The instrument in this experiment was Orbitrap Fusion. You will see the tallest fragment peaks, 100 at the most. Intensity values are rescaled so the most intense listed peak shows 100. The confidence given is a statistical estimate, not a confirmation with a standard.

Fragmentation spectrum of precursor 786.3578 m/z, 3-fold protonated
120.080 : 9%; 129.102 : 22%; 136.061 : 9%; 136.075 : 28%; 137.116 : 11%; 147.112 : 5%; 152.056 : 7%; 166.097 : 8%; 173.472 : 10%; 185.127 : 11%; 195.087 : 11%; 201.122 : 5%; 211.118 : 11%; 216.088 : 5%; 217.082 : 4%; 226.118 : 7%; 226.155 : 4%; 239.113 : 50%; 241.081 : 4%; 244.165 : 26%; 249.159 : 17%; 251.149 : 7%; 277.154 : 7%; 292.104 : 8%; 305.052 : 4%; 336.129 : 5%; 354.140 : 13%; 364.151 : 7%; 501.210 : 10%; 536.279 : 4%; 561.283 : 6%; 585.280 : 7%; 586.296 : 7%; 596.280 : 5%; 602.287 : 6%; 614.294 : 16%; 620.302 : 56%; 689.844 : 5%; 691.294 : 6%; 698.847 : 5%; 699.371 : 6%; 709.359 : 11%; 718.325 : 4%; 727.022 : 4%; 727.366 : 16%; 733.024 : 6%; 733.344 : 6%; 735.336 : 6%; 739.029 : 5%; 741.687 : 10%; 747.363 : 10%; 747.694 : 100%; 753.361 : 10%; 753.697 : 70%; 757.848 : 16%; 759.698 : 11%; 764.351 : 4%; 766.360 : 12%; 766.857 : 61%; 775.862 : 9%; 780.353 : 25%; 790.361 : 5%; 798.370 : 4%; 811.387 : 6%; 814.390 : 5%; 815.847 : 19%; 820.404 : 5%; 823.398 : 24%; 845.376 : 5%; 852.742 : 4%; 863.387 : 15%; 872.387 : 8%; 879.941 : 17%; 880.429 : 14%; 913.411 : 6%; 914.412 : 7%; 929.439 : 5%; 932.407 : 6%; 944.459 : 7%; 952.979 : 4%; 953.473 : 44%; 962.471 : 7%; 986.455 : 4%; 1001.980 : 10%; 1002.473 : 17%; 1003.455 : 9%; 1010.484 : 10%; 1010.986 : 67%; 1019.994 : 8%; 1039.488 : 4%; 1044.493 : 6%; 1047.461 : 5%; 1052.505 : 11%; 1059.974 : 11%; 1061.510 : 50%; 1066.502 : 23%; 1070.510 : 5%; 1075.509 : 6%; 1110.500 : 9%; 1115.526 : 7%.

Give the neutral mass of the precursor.
2356.052 Da, found by subtracting 1.00728 from the m/z and multiplying the difference by 3.

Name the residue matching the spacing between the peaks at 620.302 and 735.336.
Difference 115.034, in line with aspartate (D) (residue mass 115.027).

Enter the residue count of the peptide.
Residues: 20.

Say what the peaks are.
185.127 is y1 +R[+10.0083] | 620.302 is y6 | 735.336 is y7 +D | 863.387 is y8 +Q | 815.847 is y14^2+ | 872.387 is y15^2+ +L | 1002.473 is y17^2+ +FL | 1059.974 is y18^2+ +D | 1110.500 is y19^2+ +T | 239.113 is b2 +HT | 354.140 is b3 +D | 501.210 is b4 +F | 614.294 is b5 +L | 602.287 is y6-H2O | 845.376 is y8-H2O | 932.407 is y9-H3PO4 | 1003.455 is y10-H3PO4 | 585.280 is y11-H3PO4^2+ | 766.857 is y14-H3PO4^2+ | 823.398 is y15-H3PO4^2+ | 879.941 is y16-H3PO4^2+ | 953.473 is y17-H3PO4^2+ | 1010.986 is y18-H3PO4^2+ | 1061.510 is y19-H3PO4^2+ | 336.129 is b3-H2O | 596.280 is b5-H2O | 709.359 is b6-H2O | 698.847 is b12-H3PO4^2+ | 820.404 is b14-H3PO4^2+ | 211.118 is a2 | 586.296 is a5 | 753.697 is precursor-H3PO4^3+ | 780.353 is precursor-H2O^3+ | 217.082 is internal TD | 364.151 is internal TDF | 120.080 is imm. F | 880.429 is y16-H3PO4^2+ isotope

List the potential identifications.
{"HTDFLLPHER[+10.0083]AS[+79.9663]QDGSGFSR[+10.0083]": "high"}